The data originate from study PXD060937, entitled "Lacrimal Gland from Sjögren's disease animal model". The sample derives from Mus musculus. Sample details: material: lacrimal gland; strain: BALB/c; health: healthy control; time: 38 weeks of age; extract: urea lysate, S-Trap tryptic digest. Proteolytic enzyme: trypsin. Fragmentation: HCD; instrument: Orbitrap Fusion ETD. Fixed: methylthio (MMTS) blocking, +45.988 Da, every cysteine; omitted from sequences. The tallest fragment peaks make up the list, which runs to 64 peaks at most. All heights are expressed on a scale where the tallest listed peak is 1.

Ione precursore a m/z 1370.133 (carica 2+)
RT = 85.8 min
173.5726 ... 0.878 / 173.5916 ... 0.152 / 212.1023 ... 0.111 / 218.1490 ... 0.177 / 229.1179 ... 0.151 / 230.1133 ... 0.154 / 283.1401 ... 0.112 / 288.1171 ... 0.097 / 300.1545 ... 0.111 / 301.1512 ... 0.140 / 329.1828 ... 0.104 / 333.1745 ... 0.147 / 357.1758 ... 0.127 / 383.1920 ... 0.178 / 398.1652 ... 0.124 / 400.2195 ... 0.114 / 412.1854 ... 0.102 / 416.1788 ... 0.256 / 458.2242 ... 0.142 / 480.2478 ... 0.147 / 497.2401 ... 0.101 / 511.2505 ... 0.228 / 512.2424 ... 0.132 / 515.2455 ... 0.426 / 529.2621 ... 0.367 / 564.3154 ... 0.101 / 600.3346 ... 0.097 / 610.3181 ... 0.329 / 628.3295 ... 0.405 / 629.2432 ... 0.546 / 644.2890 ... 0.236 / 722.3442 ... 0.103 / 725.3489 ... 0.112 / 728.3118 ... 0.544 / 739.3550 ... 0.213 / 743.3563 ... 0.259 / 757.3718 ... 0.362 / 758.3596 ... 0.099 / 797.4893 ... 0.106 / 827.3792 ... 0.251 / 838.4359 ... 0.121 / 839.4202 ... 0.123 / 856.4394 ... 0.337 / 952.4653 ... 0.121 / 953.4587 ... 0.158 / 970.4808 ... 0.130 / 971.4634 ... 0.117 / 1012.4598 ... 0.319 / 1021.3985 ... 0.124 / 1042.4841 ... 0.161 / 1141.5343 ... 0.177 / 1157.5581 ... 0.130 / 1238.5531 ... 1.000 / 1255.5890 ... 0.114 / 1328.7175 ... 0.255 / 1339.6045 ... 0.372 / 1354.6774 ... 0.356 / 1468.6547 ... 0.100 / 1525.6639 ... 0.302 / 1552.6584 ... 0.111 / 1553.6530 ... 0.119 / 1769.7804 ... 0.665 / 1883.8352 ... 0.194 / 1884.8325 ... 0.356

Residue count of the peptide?
A total of 25 residues.

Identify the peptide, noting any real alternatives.
IDATQVEVNPFGETPEGQVVCFDAK (near certain, 99%)

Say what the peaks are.
NP internal (212.1023), y2 (218.1490), b2 (229.1179), TQ internal (230.1133), ATQ-H2O internal (283.1401), DAT internal (288.1171), b3 (300.1545), ATQ internal (301.1512), TQV internal (329.1828), y3 (333.1745), QVE internal (357.1758), b4-H2O (383.1920), ATQV internal (400.2195), PEGQ internal (412.1854), DATQ internal (416.1788), TQVE internal (458.2242), y4 (480.2478), b5-H2O (511.2505), b5-NH3 (512.2424), b5 (529.2621), a6 (600.3346), b6-H2O (610.3181), b6 (628.3295), y5 (629.2432), y6 (728.3118), b7-H2O (739.3550), b7 (757.3718), y7 (827.3792), b8-H2O (838.4359), b8-NH3 (839.4202), b8 (856.4394), b9-H2O (952.4653), b9-NH3 (953.4587), b9 (970.4808), y9 (1012.4598), y11 (1238.5531), y12 (1339.6045), y13 (1468.6547), y14 (1525.6639), y16 (1769.7804), y17 (1883.8352), y17 M+1 (1884.8325)

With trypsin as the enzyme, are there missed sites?
There are none.